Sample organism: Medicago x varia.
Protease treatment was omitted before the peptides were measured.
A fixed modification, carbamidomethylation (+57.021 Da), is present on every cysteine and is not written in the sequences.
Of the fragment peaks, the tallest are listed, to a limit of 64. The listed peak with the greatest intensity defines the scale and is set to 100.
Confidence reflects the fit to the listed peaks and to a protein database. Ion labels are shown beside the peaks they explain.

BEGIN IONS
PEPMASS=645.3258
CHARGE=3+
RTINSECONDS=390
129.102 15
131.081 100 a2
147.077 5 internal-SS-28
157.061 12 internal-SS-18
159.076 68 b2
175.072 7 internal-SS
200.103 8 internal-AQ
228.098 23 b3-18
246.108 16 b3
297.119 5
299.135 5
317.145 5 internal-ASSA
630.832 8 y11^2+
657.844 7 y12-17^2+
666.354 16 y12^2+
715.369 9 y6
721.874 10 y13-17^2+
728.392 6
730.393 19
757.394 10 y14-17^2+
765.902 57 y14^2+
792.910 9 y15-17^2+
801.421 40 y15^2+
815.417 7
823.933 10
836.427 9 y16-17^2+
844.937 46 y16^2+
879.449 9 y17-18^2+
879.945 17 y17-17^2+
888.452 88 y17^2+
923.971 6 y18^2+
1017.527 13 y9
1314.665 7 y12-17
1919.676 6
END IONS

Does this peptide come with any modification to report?
No, none to report.

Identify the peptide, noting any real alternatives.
{"SASSAAQASRKSSPRVTNE": 0.99}

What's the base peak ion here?
The ion a2 accounts for m/z 131.081: the first 2 residues (SA), charge 1+, minus CO.